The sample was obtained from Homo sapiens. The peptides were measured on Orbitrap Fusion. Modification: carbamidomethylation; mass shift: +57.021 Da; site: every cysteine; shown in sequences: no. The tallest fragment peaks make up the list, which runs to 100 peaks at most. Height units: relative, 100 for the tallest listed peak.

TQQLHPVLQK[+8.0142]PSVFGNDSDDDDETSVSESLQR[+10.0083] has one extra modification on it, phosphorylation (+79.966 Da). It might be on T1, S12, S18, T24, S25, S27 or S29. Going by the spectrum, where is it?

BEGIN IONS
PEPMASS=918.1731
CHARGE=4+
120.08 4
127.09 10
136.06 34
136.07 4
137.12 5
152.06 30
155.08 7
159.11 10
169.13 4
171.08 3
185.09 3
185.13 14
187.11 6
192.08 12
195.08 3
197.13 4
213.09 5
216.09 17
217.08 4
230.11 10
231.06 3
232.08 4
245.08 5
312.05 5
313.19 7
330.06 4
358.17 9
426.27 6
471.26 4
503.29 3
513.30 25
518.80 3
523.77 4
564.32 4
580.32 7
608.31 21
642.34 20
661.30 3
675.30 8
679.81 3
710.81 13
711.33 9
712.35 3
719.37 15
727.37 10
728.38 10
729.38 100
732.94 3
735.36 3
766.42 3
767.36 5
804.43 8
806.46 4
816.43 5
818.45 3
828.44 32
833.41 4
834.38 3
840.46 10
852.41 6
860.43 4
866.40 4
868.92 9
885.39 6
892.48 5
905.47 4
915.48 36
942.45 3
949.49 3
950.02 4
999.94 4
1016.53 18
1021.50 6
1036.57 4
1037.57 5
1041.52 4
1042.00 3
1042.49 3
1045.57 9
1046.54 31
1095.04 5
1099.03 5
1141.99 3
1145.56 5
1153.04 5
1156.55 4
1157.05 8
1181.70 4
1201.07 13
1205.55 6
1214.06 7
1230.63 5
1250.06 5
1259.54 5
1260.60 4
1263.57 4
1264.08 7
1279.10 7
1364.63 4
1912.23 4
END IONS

ion(s): b13++ at 732.94 and b14++ at 806.46 | fits: S18 | does not fit: S12. A modification at S18 accounts for b23+++ at 885.39, y9 at 1016.53 and b21++ at 1205.55, whereas one at T24 does not. The signal assigned to y8 at 915.48, y9 at 1016.53 and b21++ at 1205.55 is compatible with S18 and not with S25. Modification site S18, peptide TQQLHPVLQK[+8.0142]PSVFGNDS[+79.9663]DDDDETSVSESLQR[+10.0083].

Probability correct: 0.85
Close rivals: TQQLHPVLQK[+8.0142]PS[+79.9663]VFGNDSDDDDETSVSESLQR[+10.0083], 0.10
Identified fragments under the best match:
185.13  y1
313.19  y2
426.27  y3
513.30  y4
642.34  y5
729.38  y6
828.44  y7
915.48  y8
1016.53  y9
1145.56  y10
1260.60  y11
230.11  b2
358.17  b3
471.26  b4
608.31  b5
804.43  b7
1045.57  b9
1181.70  b10
732.94  b13++
806.46  b14++
1205.55  b21++
885.39  b23+++
712.35  y6-NH3
679.81  y12-NH3++
1264.08  y23-H3PO4++
213.09  b2-NH3
1041.52  b19-H3PO4++
1099.03  b20-H3PO4++
1156.55  b21-H3PO4++
1214.06  b22-H3PO4++
580.32  a5
159.11  SV-CO internal
169.13  PV-CO internal
185.09  PS internal
187.11  SV internal
197.13  PV internal
217.08  SE internal
231.06  DD internal
245.08  DE internal
120.08  imm(F)
1157.05  b21-H3PO4++ isotope